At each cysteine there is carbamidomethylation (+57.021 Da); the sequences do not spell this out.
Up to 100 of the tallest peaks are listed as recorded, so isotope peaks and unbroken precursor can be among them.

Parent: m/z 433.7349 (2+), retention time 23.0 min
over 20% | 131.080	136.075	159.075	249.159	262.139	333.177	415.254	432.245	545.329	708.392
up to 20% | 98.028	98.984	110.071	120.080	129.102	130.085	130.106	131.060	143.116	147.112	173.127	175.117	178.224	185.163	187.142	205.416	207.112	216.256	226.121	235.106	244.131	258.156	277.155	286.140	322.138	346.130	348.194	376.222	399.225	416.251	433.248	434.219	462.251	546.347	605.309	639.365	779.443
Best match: SAYLVADK - 0.99
Molecular formula: C39H63N9O13
Monoisotopic mass: 865.4545 Da
Error: +0.8 ppm
Intensity explained: 71%
Cleavages seen: 5 of 7
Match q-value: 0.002
Organism: Drosophila melanogaster
Precursor neutral mass: 865.455 Da
Order not fixed by the main ion series: S1-A2, L4-V5
Explained peaks:
- 129.102: y1-H2O
- 130.085: y1-NH3
- 130.106: y1-H2O 13C
- 131.080: a2
- 136.075: imm. Y
- 147.112: y1
- 159.075: b2
- 207.112: AY-CO internal
- 235.106: AY internal
- 244.131: y2-H2O
- 249.159: YL-CO internal
- 262.139: y2
- 277.155: YL internal
- 286.140: VAD internal
- 322.138: b3
- 333.177: y3
- 348.194: AYL internal
- 376.222: YLV internal
- 399.225: LVAD internal
- 545.329: y5
- 708.392: y6

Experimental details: The sample derives from Drosophila melanogaster. Digestion: trypsin. The measurements were made on Orbitrap Fusion Lumos.